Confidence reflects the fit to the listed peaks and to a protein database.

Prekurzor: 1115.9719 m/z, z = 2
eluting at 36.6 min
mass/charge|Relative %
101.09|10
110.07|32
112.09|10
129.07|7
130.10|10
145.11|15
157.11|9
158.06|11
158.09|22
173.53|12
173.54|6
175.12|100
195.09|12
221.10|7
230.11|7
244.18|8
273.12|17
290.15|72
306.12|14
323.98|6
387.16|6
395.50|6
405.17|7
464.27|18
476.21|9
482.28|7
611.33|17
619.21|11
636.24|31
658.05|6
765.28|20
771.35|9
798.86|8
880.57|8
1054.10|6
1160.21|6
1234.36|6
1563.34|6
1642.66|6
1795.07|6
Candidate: (itraq4)-VHTEC(cam)C(cam)HGDLLEC(cam)ADDR, secure, 99%
Calculated monoisotopic mass: 2229.9323 Da | Mass error: -1.4 ppm | Intensity explained: 74% | Bond coverage: 10 of 16 | From protein: Albumin (ALB, P02768)
Peak assignments:
| m/z | ion |
|---|---|
| 175.12 | y1 |
| 290.15 | y2 |
| 110.07 | imm. H |
| 636.24 | y5 |
| 158.09 | y1-NH3 |
| 765.28 | y6 |
| 464.27 | b3-H2O |
| 611.33 | b4 |
| 273.12 | y2-NH3 |
| 145.11 | tag ion |
| 195.09 | internal HG |
| 619.21 | y5-NH3 |
| 112.09 | imm. R-NH3 |
| 476.21 | y4 |
| 157.11 | y1-H2O |
| 771.35 | b5 |
| 244.18 | b1 |
| 405.17 | y3 |
| 482.28 | b3 |
| 387.16 | y3-H2O |

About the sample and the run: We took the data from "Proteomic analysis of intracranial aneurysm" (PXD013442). organism=Homo sapiens. The sample: material: brain vessel tissue; groups in itraq mix: control and three intracranial aneurysm subgroups (pooled). Cleavage enzyme: trypsin. Setup: LTQ Orbitrap, HCD.